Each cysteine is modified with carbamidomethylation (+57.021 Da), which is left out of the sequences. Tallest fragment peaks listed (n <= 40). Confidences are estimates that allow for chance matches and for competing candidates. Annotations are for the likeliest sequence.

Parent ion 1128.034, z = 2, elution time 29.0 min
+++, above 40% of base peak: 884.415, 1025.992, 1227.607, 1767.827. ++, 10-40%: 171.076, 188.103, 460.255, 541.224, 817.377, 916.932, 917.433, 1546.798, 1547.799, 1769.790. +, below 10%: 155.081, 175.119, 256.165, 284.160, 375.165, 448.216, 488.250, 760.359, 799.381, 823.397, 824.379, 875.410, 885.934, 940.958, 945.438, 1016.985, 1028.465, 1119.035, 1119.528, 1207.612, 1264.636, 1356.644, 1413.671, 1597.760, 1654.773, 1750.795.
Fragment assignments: 175.119 -> y1 +R | 448.216 -> y4 +SGE | 760.359 -> y8 | 817.377 -> y9 +G | 945.438 -> y10 +Q | 1227.607 -> y13 +PGK | 1356.644 -> y14 +E | 1413.671 -> y15 +G | 1597.760 -> y17 +PS | 799.381 -> y17 2+ | 1654.773 -> y18 +G | 1767.827 -> y19 +P[Oxidation] | 884.415 -> y19 2+ | 940.958 -> y20 2+ +L | 1025.992 -> y22 2+ +P[Oxidation]G | 375.165 -> b4 | 488.250 -> b5 +L | 1028.465 -> b11 | 1750.795 -> y19-NH3 | 875.410 -> y19-H2O 2+ | 1016.985 -> y22-H2O 2+ | 460.255 -> a5 | 1119.035 -> parent-H2O 2+ | 1119.528 -> parent-NH3 2+ | 155.081 -> internal GP | 171.076 -> internal P[Oxidation]G | 284.160 -> internal P[Oxidation]GL | 541.224 -> internal P[Oxidation]GPSGE
Sequence: GFP[Oxidation]GLP[Oxidation]GPSGEPGKQGPSGASGER (more likely than not, 75%)

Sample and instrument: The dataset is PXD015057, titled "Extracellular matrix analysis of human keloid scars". Sample from Homo sapiens. Conditions of this sample: material: dermis (de-epithelialized skin); extract: 4 M guanidine hydrochloride (integral ECM fraction). Enzyme used for proteolysis: trypsin. Source instrument: Q Exactive.